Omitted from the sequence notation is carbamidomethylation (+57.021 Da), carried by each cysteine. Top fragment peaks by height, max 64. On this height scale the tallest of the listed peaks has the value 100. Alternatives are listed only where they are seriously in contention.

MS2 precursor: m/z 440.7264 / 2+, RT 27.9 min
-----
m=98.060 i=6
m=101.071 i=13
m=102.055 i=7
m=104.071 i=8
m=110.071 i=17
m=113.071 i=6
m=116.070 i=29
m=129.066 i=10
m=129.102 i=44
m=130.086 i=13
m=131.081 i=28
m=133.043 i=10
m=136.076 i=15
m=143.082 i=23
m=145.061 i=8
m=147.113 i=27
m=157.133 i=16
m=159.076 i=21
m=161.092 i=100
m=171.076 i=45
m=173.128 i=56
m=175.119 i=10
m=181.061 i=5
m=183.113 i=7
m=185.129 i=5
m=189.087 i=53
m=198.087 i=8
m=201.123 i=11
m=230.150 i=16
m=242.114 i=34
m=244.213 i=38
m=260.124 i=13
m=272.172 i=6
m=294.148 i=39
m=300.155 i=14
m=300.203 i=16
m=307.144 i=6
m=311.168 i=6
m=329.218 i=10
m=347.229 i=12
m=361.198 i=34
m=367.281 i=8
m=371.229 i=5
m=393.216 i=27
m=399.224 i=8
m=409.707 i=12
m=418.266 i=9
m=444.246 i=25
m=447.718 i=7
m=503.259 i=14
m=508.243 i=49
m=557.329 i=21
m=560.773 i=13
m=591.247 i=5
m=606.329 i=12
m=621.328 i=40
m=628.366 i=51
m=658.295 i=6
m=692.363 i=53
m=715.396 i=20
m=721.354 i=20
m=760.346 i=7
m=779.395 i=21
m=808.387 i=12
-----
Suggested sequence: TSAIDVM[+15.9949]K
Chance of being right: 99%
Alternatives: n/a
PTMs: oxidation on M7 | Formula: C36H65N9O14S | Calculated monoisotopic mass: 879.4372 Da | Precursor mass error: +1.2 ppm | Intensity explained: 62% | Cleavages seen: 7 of 7 | Protein's organism: Entamoeba histolytica
Fragment assignments:
129.102,y(1)-H2O
130.086,y(1)-NH3
131.081,internal-SA-CO
147.113,y(1)
157.133,internal-AI-CO
159.076,internal-SA
161.092,a(2)
171.076,b(2)-H2O
185.129,internal-AI
189.087,b(2)
230.150,y(2)-CH4SO
242.114,b(3)-H2O
260.124,b(3)
294.148,y(2)
300.155,internal-AID
311.168,y(5)(2+)
329.218,y(3)-CH4SO
393.216,y(3)
399.224,internal-AIDV
444.246,y(4)-CH4SO
508.243,y(4)
557.329,y(5)-CH4SO
621.328,y(5)
628.366,y(6)-CH4SO
692.363,y(6)
715.396,y(7)-CH4SO
779.395,y(7)

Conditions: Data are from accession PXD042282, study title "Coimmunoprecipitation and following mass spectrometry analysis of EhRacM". Sample: Entamoeba histolytica HM-1:IMSS. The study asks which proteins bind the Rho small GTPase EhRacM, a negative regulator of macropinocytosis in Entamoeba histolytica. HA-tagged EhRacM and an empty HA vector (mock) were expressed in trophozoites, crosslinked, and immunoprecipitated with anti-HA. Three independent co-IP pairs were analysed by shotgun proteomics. The sample: strain: HM-1:IMSS; material: trophozoites; genotype: HA-EhRacM overexpression; treatment: DSP crosslinking; medium: BIS medium; extract: anti-HA co-immunoprecipitation eluate. The protein sample was treated with trypsin for digestion. Acquisition was done on Orbitrap Fusion Lumos.